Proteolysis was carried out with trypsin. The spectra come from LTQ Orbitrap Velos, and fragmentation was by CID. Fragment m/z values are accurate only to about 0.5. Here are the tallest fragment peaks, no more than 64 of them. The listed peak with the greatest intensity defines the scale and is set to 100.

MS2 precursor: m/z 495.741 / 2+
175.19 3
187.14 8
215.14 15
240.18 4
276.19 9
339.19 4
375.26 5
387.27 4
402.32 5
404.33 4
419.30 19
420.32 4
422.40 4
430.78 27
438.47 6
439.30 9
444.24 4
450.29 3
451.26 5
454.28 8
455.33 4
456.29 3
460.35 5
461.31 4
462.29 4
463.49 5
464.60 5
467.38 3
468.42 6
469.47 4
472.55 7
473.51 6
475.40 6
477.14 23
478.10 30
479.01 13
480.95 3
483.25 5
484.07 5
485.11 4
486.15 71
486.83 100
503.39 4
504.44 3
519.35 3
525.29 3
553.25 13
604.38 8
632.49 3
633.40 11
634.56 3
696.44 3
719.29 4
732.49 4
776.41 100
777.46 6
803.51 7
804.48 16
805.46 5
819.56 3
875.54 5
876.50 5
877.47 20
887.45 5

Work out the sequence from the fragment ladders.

Charge 2+ and m/z 495.741 put the neutral mass of the precursor at 989.467 Da.

The y ladder begins at 19.018 (water plus a proton) and is read from the C-terminus:
y? 404.33: +385.31 = residues left unassigned
y? 475.40: +71.07 = A
y? 604.38: +128.98 = E
y? 719.29: +114.91 = D
y? 776.41: +57.12 = G
y? 877.47: +101.06 = T
MH+ minus the last y ion: 113.00 = L/I

Putting the steps together: LTGDEA<385.31>. This is not a full sequence. Read L as L or I.

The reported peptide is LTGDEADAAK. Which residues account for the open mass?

385.31 = DAAK (calculated 385.196)
Total: 989.467 Da calculated, 989.467 Da from the precursor.

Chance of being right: 99%
Ion assignments:
y4: 404.33
y5: 475.40
y6: 604.38
y7: 719.29
y8: 776.41
y9: 877.47
y9^2: 439.30
b2: 215.14
a2: 187.14
precursor-H2O^2: 486.83
y8+i: 777.46